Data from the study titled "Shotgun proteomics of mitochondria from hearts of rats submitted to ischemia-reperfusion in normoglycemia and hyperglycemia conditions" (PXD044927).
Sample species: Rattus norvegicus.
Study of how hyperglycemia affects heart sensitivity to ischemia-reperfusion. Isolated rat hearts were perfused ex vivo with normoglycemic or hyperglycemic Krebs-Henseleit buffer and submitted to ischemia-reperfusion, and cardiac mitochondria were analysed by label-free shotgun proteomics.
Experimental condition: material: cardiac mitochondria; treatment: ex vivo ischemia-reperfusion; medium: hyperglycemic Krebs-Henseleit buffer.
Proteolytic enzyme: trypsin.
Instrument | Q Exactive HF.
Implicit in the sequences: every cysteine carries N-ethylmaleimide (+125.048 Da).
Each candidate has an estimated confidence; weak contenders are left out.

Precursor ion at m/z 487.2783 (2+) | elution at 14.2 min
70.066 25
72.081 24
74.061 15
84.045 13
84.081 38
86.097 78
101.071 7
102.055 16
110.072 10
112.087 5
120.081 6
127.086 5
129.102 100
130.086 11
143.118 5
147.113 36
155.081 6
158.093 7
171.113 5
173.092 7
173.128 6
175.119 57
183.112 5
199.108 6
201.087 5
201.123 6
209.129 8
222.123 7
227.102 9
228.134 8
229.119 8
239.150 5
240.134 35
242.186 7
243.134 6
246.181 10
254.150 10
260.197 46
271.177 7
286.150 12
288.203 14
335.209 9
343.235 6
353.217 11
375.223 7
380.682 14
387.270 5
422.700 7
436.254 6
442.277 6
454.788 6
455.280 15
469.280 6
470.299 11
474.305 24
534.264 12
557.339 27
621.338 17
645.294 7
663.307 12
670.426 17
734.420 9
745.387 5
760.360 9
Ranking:
1. [-17.0265]-QKIM[+15.9949]SVIR | firm
Modified residues: cyclisation to pyroglutamate on the N-terminus and oxidation on M4
Chemical formula: C42H76N12O12S
Error: -0.6 ppm
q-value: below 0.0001
Precursor neutral mass: 972.542 Da
Marked peaks: 175.119 y1, 288.203 y2, 387.270 y3, 474.305 y4, 621.338 y5, 734.420 y6, 240.134 b2, 353.217 b3, 158.093 y1-NH3, 271.177 y2-NH3, 557.339 y5-CH4SO, 670.426 y6-CH4SO, 222.123 b2-H2O, 335.209 b3-H2O, 436.254 b4-CH4SO, 84.045 a1, 455.280 p-CH4SO^2, 72.081 imm. V, 84.081 imm. K-NH3, 86.097 imm. L/I, 101.071 imm. Q, 112.087 imm. R-NH3